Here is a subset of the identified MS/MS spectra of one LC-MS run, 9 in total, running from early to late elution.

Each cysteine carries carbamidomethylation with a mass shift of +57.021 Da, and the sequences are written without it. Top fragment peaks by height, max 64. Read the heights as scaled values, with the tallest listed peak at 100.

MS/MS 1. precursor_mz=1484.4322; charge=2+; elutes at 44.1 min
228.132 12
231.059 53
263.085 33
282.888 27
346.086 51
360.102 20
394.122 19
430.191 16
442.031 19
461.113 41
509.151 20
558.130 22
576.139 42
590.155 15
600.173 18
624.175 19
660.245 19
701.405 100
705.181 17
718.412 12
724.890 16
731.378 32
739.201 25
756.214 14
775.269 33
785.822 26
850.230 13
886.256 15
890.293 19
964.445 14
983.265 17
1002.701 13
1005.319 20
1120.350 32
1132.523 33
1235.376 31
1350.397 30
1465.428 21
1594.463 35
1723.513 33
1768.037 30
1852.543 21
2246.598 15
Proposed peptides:
- KADDDDDDDDDDDEEEDDYDDDDDE	99%
Taxon: Sparus aurata
Fragment matches:
- y2 +DE, 263.09
- y7, 886.26
- b4, 430.19
- b6 +DD, 660.25
- b7 +D, 775.27
- b8 +D, 890.29
- b9 +D, 1005.32
- b10 +D, 1120.35
- b11 +D, 1235.38
- b12 +D, 1350.40
- b13 +D, 1465.43
- b14 +E, 1594.46
- b15 +E, 1723.51
- b16 +E, 1852.54
- y3-H2O, 360.10
- y5-H2O, 590.16
- y6-H2O, 705.18
- y8-H2O, 983.27
- internal-DDD, 346.09
- internal-DDY, 394.12
- internal-DDDD, 461.11
- internal-DDYD, 509.15

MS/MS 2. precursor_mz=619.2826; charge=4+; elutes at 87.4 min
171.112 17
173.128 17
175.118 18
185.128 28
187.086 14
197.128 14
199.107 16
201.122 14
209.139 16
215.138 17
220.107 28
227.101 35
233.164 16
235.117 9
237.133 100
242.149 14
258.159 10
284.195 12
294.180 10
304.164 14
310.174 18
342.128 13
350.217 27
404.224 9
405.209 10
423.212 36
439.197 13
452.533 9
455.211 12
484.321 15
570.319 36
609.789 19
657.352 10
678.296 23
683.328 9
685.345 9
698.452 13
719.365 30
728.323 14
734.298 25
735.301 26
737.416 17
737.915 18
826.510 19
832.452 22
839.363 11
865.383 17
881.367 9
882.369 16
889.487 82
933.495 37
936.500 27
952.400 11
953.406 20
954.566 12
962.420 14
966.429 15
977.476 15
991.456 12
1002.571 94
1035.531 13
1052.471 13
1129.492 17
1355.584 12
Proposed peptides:
- GAWVHPEIDNPEYTHDATMYK	90%
Taxon: Sparus aurata
Fragment matches:
- y2 +YK, 310.17
- y6, 728.32
- y7 +H, 865.38
- y8 +T, 966.43
- y9 +Y, 1129.49
- y11 +PE, 1355.58
- y11++, 678.30
- y11+++, 452.53
- y16++, 962.42
- y16-H2O++, 953.41

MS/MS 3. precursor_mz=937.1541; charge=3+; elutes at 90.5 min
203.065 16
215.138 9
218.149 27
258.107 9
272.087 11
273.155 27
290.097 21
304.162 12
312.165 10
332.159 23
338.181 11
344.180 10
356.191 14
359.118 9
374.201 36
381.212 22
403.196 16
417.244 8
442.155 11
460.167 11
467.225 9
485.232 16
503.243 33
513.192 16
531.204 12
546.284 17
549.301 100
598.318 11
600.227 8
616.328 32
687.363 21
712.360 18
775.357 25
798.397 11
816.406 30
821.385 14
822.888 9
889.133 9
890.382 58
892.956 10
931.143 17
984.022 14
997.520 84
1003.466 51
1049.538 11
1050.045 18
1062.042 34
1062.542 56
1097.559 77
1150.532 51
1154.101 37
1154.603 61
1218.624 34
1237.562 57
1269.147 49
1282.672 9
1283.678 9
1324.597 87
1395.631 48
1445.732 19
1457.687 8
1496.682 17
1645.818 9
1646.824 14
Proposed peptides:
- SGKTELAEPIAVRPTSETVMYPAYAK	90%
Taxon: Sparus aurata
Fragment matches:
- y2 +AK, 218.15
- y3 +Y, 381.21
- y5 +PA, 549.30
- y6 +Y, 712.36
- y13, 1457.69
- y18++, 997.52
- y19++ +E, 1062.04
- y20++ +A, 1097.56
- y21++ +L, 1154.10
- y22++ +E, 1218.62
- y23++ +T, 1269.15
- y24+++ +K, 889.13
- b3 +SGK, 273.16
- b4 +T, 374.20
- b5 +E, 503.24
- b6 +L, 616.33
- b7 +A, 687.36
- b8 +E, 816.41
- b19++, 984.02
- b20++ +M, 1049.54
- b4-H2O, 356.19
- b5-H2O, 485.23
- b6-H2O, 598.32
- b8-H2O, 798.40
- precursor-H2O+++, 931.14
- internal-YPA, 332.16
- internal-TEL, 344.18
- internal-PAYA, 403.20
- b20++ isotope, 1050.05
- y19++ isotope, 1062.54
- y21++ isotope, 1154.60
Probably mixed in: SDSSTASSFLDNDELER, 2+, precursor 936.91. Ions: b2 203.07, b3 290.10, y2 304.16, y3 417.24, y4 546.28, y6 775.36, y7 890.38, y8 1003.47, y9 1150.53, y10 1237.56, y11 1324.60, y12 1395.63, y13 1496.68

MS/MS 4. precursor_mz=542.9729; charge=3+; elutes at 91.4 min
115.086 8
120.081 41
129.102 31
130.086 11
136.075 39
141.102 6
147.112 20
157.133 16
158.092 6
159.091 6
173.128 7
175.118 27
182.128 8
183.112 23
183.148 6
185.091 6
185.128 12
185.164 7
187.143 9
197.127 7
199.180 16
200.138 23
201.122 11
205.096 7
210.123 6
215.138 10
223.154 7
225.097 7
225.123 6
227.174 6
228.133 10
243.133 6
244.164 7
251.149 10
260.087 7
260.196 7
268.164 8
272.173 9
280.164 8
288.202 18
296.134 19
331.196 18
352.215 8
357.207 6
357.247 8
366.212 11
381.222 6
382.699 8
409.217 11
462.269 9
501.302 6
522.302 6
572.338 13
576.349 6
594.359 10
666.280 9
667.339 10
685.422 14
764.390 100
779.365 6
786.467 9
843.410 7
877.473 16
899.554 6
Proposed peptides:
- QVLIASHLPSYELR picked at isotope +1	90%
Fragment matches:
- y1 +R, 175.12
- y2 +L, 288.20
- y5 +SYE, 667.34
- y6 +P, 764.39
- y6++, 382.70
- y7 +L, 877.47
- b2 +QV, 228.13
- y1-NH3, 158.09
- b2-H2O, 210.12
- b6-H2O, 594.36
- b7-H2O++, 366.21
- a2, 200.14
- internal-ASH, 296.13
- internal-IASH, 409.22
- immonium Y, 136.08

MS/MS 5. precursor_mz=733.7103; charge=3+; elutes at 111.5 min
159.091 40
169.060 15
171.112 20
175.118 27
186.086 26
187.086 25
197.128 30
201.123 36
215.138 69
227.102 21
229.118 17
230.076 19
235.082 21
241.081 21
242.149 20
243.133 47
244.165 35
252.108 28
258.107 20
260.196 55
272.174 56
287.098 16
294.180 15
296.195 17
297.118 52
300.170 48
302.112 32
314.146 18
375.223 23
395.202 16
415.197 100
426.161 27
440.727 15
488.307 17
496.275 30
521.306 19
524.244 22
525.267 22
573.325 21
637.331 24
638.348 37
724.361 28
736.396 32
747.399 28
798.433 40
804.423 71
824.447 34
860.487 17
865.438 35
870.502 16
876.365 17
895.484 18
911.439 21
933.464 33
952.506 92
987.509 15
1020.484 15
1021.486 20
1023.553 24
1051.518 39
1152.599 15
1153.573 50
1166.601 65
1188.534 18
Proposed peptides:
- IEGDLKGPEVDIEGPEFNIK	90%
Taxon: Sparus aurata
Fragment matches:
- y2 +IK, 260.20
- y4 +FN, 521.31
- y6 +PE, 747.40
- y7 +G, 804.42
- y8 +E, 933.46
- b2 +IE, 243.13
- b11, 1153.57
- b6-H2O, 638.35
- a2, 215.14

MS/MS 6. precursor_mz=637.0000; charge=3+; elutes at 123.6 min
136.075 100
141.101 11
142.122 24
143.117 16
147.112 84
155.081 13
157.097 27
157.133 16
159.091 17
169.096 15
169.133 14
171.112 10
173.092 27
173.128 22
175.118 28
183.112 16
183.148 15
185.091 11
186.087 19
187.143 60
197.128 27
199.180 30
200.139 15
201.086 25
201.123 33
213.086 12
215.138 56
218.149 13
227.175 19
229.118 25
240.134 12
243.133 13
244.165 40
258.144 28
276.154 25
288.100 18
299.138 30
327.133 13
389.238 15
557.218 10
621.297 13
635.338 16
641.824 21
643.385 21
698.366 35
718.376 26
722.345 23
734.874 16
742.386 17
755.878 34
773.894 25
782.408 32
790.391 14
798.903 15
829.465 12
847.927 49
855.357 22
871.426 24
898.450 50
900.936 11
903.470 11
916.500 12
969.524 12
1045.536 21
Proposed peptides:
- ITMQNLNDRLASYLEK	90%
Taxon: Sparus aurata
Fragment matches:
- y1 +K, 147.11
- y2 +E, 276.15
- y3 +L, 389.24
- y12++, 718.38
- y13++ +Q, 782.41
- y14++ +M, 847.93
- y15++ +T, 898.45
- b2 +IT, 215.14
- y2-H2O, 258.14
- y13-NH3++, 773.89
- b2-H2O, 197.13
- a2, 187.14
- immonium Y, 136.08

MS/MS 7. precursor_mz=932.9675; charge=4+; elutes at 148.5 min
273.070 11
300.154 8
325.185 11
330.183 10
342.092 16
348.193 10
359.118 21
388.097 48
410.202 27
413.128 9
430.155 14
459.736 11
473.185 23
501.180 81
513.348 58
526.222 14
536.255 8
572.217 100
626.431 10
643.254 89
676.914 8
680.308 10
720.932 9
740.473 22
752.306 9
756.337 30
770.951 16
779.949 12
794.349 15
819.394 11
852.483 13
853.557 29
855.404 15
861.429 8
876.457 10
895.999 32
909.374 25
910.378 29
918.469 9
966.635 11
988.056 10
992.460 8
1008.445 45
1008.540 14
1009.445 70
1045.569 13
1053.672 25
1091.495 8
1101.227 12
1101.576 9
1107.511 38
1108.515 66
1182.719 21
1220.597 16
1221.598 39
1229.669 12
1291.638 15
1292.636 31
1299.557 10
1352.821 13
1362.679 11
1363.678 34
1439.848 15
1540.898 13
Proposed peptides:
- DNEACVNSIKDYETDLASYTSGLESLLNIPIKR	99%
Taxon: Sparus aurata
Fragment matches:
- y4, 513.35
- y5 +I, 626.43
- y6 +N, 740.47
- y7 +L, 853.56
- y8 +L, 966.64
- y9 +S, 1053.67
- y10 +E, 1182.72
- y12 +GL, 1352.82
- y12++, 676.91
- y13 +S, 1439.85
- y14 +T, 1540.90
- y14++, 770.95
- y15++ +Y, 852.48
- y16++ +S, 896.00
- y18++ +LA, 988.06
- y19++ +D, 1045.57
- b3 +DNE, 359.12
- b4 +A, 430.16
- b3-NH3, 342.09
- b4-NH3, 413.13
- internal-DLA, 300.15
- internal-NIP, 325.19

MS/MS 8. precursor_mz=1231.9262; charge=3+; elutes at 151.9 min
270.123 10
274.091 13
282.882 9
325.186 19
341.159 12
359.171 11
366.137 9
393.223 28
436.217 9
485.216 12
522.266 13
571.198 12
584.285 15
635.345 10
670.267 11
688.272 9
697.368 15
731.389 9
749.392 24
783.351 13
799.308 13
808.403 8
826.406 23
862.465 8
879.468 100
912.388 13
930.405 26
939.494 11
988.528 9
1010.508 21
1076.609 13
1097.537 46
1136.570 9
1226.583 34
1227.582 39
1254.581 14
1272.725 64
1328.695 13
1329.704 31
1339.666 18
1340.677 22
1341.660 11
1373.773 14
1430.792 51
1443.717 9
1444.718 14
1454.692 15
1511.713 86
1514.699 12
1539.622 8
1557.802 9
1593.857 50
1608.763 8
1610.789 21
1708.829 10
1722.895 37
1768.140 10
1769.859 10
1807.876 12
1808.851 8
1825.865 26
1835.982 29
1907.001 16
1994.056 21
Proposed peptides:
- ISVDDDGVEPQVCVIELGGTVGDIESMPFIEAFR	90%
Taxon: Sparus aurata
Fragment matches:
- y3 +AFR, 393.22
- y4 +E, 522.27
- y5 +I, 635.35
- y7 +PF, 879.47
- y8 +M, 1010.51
- y9 +S, 1097.54
- y10 +E, 1226.58
- y11 +I, 1339.67
- y12 +D, 1454.69
- y13 +G, 1511.71
- y14 +V, 1610.79
- y17 +GGT, 1825.87
- b9, 930.41
- b12 +PQV, 1254.58
- y17-NH3, 1808.85
- b8-H2O, 783.35
- b9-H2O, 912.39
- b15-H2O, 1608.76
- internal-PQV, 325.19
- internal-VCV, 359.17
- internal-PQVC, 485.22
- internal-PQVCV, 584.29
- internal-PQVCVI, 697.37
- y10 isotope, 1227.58
- y11 isotope, 1340.68

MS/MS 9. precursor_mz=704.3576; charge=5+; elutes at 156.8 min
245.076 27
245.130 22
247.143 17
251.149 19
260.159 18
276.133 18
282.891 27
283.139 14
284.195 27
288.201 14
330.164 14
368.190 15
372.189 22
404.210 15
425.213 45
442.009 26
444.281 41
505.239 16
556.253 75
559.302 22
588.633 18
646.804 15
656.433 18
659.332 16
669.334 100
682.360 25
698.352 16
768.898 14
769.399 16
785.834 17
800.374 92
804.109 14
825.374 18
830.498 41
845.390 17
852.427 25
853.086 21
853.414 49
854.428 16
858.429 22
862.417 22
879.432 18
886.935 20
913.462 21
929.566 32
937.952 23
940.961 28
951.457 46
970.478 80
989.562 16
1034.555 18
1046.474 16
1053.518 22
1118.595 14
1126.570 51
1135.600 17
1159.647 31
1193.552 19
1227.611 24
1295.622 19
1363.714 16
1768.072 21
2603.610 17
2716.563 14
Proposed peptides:
- LAVSEVVHQATLDVDEAGATAAAATGVGIMLMSYR	90%
Taxon: Sparus aurata
Fragment matches:
- y3 +SYR, 425.21
- y4 +M, 556.25
- y5 +L, 669.33
- y6 +M, 800.37
- y7 +I, 913.46
- y8 +G, 970.48
- y10 +GV, 1126.57
- y11 +T, 1227.61
- b3 +LAV, 284.20
- b10, 1034.56
- b11 +T, 1135.60
- b13 +LD, 1363.71
- b13++, 682.36
- y18-NH3++, 862.42
- b11-H2O++, 559.30
- internal-TLD, 330.16

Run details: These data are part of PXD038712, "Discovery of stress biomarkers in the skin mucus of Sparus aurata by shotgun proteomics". The sample material stems from Sparus aurata. Recorded for this sample: material: skin mucus; treatment: hypoxia. Protease: trypsin. Source instrument: Q Exactive.